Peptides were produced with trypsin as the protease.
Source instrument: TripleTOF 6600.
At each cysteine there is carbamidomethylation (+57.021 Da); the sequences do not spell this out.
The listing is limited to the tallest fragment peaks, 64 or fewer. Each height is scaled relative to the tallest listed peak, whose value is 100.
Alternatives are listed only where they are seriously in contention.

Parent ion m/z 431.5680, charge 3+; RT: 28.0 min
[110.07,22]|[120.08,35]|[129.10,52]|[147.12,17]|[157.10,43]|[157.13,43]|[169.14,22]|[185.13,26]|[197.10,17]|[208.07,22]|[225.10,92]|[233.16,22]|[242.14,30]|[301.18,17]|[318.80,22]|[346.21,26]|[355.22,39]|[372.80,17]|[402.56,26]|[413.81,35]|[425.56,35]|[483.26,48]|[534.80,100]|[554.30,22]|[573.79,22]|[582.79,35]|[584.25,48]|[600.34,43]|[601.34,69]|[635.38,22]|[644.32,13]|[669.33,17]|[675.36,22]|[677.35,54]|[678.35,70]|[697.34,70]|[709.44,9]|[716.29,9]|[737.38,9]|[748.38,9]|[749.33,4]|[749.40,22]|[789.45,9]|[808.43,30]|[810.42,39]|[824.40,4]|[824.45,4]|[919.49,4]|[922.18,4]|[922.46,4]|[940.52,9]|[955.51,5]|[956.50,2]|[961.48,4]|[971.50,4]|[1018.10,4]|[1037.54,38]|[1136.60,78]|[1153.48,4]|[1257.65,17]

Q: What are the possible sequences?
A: SHLMDLLHAQK [90%]

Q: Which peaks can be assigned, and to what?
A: y9²⁺ at 534.80, b2 at 225.10, b6 at 697.34, y1-H2O at 129.10, y4 at 483.26, b5 at 584.25, y6²⁺ at 355.22, b7 at 810.42, parent-H2O³⁺ at 425.56, y3 at 346.21, y10³⁺ at 402.56, b10²⁺ at 573.79, y1 at 147.12, a2 at 197.10, y6 at 709.44, y8 at 955.51, y7 at 824.45